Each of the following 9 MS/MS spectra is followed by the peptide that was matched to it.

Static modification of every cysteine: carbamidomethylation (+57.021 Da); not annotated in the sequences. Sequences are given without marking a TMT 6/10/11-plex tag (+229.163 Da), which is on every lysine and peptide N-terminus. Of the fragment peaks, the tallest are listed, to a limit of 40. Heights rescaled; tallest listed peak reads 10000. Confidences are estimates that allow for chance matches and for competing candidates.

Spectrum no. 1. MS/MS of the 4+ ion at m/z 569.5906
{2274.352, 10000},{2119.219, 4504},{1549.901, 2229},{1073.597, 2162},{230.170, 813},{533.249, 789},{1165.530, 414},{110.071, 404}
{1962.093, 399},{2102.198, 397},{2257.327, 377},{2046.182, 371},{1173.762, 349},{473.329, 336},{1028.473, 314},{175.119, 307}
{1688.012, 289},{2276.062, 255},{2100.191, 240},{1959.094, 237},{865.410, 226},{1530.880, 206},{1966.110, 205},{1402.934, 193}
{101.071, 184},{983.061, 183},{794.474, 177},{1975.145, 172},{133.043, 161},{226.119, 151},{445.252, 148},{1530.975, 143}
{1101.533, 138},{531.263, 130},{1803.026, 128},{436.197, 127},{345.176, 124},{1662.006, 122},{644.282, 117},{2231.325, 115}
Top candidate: AANEEETKNKPK
Match probability: 90%
Molecular formula: C88[13C]16H175N21[15N]4O30 | Calculated monoisotopic mass: 2274.3355 Da | Precursor mass error: -1.0 ppm | Precursor neutral mass: 2274.333 Da
Peak labels:
473.329: y2
1402.934: y6
1975.145: y11
1803.026: b10
230.170: intact tag

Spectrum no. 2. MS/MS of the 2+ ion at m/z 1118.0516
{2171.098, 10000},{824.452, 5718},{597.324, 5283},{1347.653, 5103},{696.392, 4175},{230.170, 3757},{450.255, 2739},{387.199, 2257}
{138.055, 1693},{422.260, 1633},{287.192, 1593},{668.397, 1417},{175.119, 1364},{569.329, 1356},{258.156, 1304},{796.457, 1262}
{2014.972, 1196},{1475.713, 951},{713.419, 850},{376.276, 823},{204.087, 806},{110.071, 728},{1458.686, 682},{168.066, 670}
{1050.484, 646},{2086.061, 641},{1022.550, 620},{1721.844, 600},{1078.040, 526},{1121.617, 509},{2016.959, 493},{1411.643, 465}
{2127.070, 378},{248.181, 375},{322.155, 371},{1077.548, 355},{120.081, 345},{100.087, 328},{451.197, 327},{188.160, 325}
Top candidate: GYFVQPTVFSNVTDEM[+15.9949]R
Match probability: 99%
Molecular formula: C97[13C]4H152N23[15N]O31S | Calculated monoisotopic mass: 2234.0881 Da | Precursor mass error: +0.3 ppm | Precursor neutral mass: 2234.089 Da
Peak labels:
175.119: y1
322.155: y2
451.197: y3
1411.643: y12
287.192: b1
450.255: b2
597.324: b3
696.392: b4
824.452: b5
1022.550: b7
1121.617: b8
258.156: y2-CH4SO
387.199: y3-CH4SO
1050.484: y9-CH4SO
1347.653: y12-CH4SO
1475.713: y13-CH4SO
1721.844: y15-CH4SO
422.260: a2
569.329: a3
668.397: a4
796.457: a5
120.081: immonium F
230.170: intact tag

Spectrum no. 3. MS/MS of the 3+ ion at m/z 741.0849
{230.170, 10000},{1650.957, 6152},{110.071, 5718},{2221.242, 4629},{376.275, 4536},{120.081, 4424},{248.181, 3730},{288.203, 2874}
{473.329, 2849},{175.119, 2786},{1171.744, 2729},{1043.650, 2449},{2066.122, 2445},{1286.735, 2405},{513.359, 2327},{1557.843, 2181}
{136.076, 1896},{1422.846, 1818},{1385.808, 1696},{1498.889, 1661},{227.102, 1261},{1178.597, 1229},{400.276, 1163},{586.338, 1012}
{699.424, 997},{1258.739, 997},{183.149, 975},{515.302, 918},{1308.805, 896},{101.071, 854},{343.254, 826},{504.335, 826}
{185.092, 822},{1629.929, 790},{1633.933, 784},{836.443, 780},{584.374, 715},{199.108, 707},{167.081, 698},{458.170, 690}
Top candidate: VEKIDNEVLMAAFQR
Match probability: 90%
Molecular formula: C93[13C]8H167N23[15N]2O28S | Calculated monoisotopic mass: 2220.2342 Da | Precursor mass error: -0.6 ppm | Precursor neutral mass: 2220.233 Da
Peak labels:
175.119: y1
836.443: y7
1178.597: y10
1043.650: b5
1286.735: b7
1385.808: b8
1498.889: b9
1629.929: b10
1258.739: a7
2221.242: p
101.071: immonium Q
120.081: immonium F
230.170: intact tag

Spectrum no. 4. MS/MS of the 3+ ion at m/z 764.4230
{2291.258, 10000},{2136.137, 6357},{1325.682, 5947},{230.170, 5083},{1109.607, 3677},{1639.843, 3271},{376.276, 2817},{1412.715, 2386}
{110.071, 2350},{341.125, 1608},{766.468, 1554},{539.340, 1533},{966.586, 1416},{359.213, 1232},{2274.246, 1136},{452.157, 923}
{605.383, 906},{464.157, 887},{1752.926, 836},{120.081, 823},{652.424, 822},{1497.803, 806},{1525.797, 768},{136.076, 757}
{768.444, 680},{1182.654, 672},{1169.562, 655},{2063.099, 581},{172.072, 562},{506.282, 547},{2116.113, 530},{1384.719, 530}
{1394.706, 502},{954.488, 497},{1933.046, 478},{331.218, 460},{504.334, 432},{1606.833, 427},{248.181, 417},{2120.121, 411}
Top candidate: EFMKDTDSINLYK
Match probability: 99%
Molecular formula: C95[13C]12H170N19[15N]3O30S | Calculated monoisotopic mass: 2290.2488 Da | Precursor mass error: -0.7 ppm | Precursor neutral mass: 2290.247 Da
Peak labels:
376.276: y1
539.340: y2
652.424: y3
766.468: y4
966.586: y6
1182.654: y8
1933.046: y12
359.213: b1
506.282: b2
1109.607: b5
1325.682: b7
1412.715: b8
1525.797: b9
1639.843: b10
1752.926: b11
1394.706: b8-H2O
331.218: a1
1384.719: a8
1497.803: a9
2291.258: p
120.081: immonium F
136.076: immonium Y
230.170: intact tag

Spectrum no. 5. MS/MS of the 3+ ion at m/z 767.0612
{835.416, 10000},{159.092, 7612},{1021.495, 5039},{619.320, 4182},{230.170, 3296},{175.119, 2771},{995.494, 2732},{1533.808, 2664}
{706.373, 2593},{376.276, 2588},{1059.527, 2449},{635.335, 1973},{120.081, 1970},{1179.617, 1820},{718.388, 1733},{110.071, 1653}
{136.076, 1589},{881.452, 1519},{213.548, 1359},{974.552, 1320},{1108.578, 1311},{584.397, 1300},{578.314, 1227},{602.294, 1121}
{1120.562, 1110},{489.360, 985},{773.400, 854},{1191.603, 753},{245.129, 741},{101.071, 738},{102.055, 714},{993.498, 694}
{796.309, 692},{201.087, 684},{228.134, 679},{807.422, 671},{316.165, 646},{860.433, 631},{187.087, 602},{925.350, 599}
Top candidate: YNQAEWVALNYVPFAER
Match probability: 99%
Molecular formula: C105[13C]4H156N25[15N]O29 | Calculated monoisotopic mass: 2298.1636 Da | Precursor mass error: -0.8 ppm | Precursor neutral mass: 2298.162 Da
Peak labels:
175.119: y1
619.320: y5
718.388: y6
881.452: y7
995.494: y8
1108.578: y9
1179.617: y10
635.335: b3
706.373: b4
835.416: b5
1021.495: b6
1120.562: b7
1191.603: b8
602.294: y5-NH3
807.422: a5
993.498: a6
201.087: int. AE
228.134: int. LN
245.129: int. PF
316.165: int. PFA
101.071: immonium Q
102.055: immonium E
120.081: immonium F
136.076: immonium Y
159.092: immonium W
230.170: intact tag

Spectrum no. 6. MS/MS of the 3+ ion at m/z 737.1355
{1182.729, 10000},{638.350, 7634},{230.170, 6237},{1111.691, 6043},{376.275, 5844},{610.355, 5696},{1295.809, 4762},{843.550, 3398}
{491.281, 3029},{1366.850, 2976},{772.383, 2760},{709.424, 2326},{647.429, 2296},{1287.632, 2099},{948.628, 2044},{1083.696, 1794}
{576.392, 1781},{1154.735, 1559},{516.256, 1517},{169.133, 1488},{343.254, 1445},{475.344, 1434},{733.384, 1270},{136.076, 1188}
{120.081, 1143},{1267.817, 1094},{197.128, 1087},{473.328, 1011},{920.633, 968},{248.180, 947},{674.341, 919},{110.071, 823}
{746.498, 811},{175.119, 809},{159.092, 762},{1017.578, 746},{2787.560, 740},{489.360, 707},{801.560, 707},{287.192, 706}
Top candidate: IKTFYALAPVATVK
Match probability: 99%
Molecular formula: C98[13C]12H180N19[15N]3O24 | Calculated monoisotopic mass: 2208.3854 Da | Precursor mass error: -0.4 ppm | Precursor neutral mass: 2208.385 Da
Peak labels:
376.275: y1
475.344: y2
576.392: y3
647.429: y4
746.498: y5
843.550: y6
343.254: b1
801.560: b3
948.628: b4
1111.691: b5
1182.729: b6
1295.809: b7
1366.850: b8
920.633: a4
1083.696: a5
1154.735: a6
1267.817: a7
169.133: int. PV-CO
197.128: int. PV
120.081: immonium F
136.076: immonium Y
230.170: intact tag

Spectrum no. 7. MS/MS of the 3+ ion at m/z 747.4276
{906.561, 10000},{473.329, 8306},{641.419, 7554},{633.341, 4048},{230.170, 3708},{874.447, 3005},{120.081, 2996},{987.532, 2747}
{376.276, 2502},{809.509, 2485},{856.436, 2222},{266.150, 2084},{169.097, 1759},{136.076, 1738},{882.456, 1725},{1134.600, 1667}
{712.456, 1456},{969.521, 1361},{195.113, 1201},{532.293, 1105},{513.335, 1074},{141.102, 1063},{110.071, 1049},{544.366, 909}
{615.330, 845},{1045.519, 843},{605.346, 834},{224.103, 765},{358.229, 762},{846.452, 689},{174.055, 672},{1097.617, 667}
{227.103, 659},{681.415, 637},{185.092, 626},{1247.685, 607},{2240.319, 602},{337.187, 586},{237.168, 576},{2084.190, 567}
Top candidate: QSSTPGSLFLSPPAPAPK
Match probability: 99%
Molecular formula: C97[13C]8H168N22[15N]2O29 | Calculated monoisotopic mass: 2239.2618 Da | Precursor mass error: -0.4 ppm | Precursor neutral mass: 2239.261 Da
Peak labels:
376.276: y1
473.329: y2
237.168: y2^2+
544.366: y3
641.419: y4
712.456: y5
809.509: y6
906.561: y7
358.229: b1
532.293: b3
633.341: b4
874.447: b7
987.532: b8
1134.600: b9
1247.685: b10
615.330: b4-H2O
856.436: b7-H2O
969.521: b8-H2O
605.346: a4
846.452: a7
141.102: int. PA-CO
169.097: int. PA
185.092: int. SP
195.113: int. PP
266.150: int. PPA
337.187: int. PAPA
120.081: immonium F
230.170: intact tag

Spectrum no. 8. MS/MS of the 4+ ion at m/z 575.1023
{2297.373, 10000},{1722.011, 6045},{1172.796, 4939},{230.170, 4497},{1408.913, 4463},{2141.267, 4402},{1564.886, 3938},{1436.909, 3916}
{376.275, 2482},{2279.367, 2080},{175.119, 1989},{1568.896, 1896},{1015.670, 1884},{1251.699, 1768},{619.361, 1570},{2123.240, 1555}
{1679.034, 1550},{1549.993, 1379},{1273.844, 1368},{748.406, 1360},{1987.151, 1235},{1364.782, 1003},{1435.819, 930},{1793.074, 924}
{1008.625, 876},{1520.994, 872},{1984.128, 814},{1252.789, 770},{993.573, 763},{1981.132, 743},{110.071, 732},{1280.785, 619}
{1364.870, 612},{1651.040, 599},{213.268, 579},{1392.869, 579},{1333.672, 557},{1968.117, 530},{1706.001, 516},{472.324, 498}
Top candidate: LKKDTYIENEK
Match probability: 99%
Molecular formula: C93[13C]16H181N19[15N]4O29 | Calculated monoisotopic mass: 2296.3814 Da | Precursor mass error: -0.6 ppm | Precursor neutral mass: 2296.380 Da
Peak labels:
376.275: y1
619.361: y3
748.406: y4
1172.796: b4
1273.844: b5
1436.909: b6
1549.993: b7
1679.034: b8
1793.074: b9
1408.913: a6
1651.040: a8
230.170: intact tag

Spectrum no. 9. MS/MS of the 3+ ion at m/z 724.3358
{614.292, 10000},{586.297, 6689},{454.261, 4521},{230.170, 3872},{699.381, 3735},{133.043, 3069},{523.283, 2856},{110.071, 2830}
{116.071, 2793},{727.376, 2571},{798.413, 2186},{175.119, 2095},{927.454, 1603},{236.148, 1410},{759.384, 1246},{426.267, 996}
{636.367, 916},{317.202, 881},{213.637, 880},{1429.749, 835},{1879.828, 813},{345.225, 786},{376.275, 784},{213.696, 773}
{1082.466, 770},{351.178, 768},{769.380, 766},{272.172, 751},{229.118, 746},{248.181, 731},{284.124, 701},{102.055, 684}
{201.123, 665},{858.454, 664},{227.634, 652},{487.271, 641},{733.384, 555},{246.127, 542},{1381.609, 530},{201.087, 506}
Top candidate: SHCCSQPGTQPAQEAQR
Match probability: 90%
Molecular formula: C83[13C]4H140N29[15N]O31S2 | Calculated monoisotopic mass: 2169.9847 Da | Precursor mass error: +0.4 ppm | Precursor neutral mass: 2169.986 Da
Peak labels:
175.119: y1
317.202: b1
454.261: b2
227.634: b2^2+
614.292: b3
426.267: a2
586.297: a3
201.087: int. EA
102.055: immonium E
110.071: immonium H
133.043: immonium C(cam)
230.170: intact tag

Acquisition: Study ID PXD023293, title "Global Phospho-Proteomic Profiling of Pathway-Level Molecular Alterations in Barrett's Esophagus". The sample analysed here came from Homo sapiens. The protease here was trypsin. MS instrument: Q Exactive HF-X. The software merged each recognised isotope cluster into one peak at charge 1.